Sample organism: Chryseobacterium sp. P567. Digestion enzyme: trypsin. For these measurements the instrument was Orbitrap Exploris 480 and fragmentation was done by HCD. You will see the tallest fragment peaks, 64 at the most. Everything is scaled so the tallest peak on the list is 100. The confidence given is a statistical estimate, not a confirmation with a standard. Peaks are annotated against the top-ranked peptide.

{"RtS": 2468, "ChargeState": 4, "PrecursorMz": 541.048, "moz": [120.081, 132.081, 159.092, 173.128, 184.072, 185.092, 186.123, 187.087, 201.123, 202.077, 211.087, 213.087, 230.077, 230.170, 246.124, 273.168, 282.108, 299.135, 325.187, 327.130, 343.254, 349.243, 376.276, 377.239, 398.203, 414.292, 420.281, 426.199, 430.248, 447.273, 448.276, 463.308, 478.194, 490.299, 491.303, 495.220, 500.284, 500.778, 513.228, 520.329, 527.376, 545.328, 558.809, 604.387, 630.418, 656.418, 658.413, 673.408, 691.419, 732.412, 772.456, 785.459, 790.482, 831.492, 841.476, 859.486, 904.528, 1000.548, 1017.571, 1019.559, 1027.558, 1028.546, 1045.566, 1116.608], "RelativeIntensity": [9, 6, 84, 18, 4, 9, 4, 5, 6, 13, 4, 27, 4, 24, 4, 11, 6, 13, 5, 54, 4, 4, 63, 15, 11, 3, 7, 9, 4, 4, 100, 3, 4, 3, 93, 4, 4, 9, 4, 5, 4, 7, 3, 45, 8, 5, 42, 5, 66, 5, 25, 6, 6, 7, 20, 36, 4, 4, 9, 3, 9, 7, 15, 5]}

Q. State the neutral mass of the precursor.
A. First m/z − 1.00728, then × 4: 2160.163 Da.

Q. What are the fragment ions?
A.
y(1) +K(+229.16) 376.276
y(2) +D 491.303
y(3) +L 604.387
y(4) +S 691.419
y(5) +V 790.482
y(6) +N 904.528
y(7) +D 1019.559
y(8) +P 1116.608
y(8)^2 558.809
b(1) +(+229.16)-F 377.239
b(2) +A 448.276
b(3) +P 545.328
b(4) +L 658.413
b(5) +N 772.456
b(6) +S 859.486
b(7) +W 1045.566
y(4)-H2O 673.408
b(6)-H2O 841.476
b(7)-H2O 1027.558
b(7)-NH3 1028.546
a(1) 349.243
a(2) 420.281
a(4) 630.418
a(6) 831.492
a(7) 1017.571
int SL-CO 173.128
int PD-CO 185.092
int SL 201.123
int PD 213.087
int DN 230.077
int PLN 325.187
int PDN 327.130
int PDNV 426.199
int PDNVS 513.228
immonium F 120.081
immonium W 159.092
whole tag 230.170

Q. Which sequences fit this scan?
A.
1. (+229.16)-FAPLNSWPDNVSLDK(+229.16) (confidence 99%)

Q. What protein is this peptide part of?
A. Catalase-peroxidase (katG, A0A411DK29, Chryseobacterium indologenes), residues 123 to 137; the same sequence is also encoded elsewhere (other genes: 1).

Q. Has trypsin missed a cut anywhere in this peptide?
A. The peptide contains none.